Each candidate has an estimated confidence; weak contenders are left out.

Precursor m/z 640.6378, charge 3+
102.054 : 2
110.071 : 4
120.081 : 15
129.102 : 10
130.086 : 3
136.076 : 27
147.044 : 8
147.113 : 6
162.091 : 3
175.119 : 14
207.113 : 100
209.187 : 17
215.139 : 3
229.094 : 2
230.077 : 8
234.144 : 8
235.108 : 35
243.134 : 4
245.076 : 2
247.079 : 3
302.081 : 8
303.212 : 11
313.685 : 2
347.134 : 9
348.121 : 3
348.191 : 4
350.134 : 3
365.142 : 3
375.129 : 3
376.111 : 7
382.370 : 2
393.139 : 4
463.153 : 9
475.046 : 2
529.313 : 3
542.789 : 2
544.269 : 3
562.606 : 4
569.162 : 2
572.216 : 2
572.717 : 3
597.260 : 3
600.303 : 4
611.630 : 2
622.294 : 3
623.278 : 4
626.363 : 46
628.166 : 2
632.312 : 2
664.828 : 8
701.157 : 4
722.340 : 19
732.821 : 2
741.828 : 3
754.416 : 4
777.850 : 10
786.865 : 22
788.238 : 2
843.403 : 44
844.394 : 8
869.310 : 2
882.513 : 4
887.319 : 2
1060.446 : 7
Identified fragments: {"175.12": "y1 +R", "303.21": "y2 +K", "529.31": "y4 +PE", "626.36": "y5 +P", "313.69": "y5^2", "754.42": "y6 +Q", "882.51": "y7 +K", "542.79": "y9^2 +SD", "600.30": "y10^2 +D", "664.83": "y11^2 +E", "722.34": "y12^2 +D", "786.87": "y13^2 +E", "843.40": "y14^2 +L", "562.61": "y14^3", "611.63": "y15^3 +F", "235.11": "b2 +SF", "348.19": "b3 +L", "777.85": "y13-H2O^2", "207.11": "a2", "215.14": "internal LE-CO", "243.13": "internal LE", "245.08": "internal ED", "102.05": "E immonium", "120.08": "F immonium"}
Suggested sequence: SFLEDEDSDKQPPEKR
P(correct): 0.99
Other candidates: n/a
Formula: C81H126N22O32 | Explained intensity: 63% | Cleavages seen: 13 of 15 | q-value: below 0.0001 | Residues the ladder does not order: S8-D9, P13-E14

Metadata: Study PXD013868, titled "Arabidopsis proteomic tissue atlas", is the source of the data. Sample source (organism): Arabidopsis thaliana. Recorded for this sample: strain: Columbia-0; genotype: wild type. Cleavage enzyme: trypsin. Instrument: Q Exactive HF (fragmentation by HCD).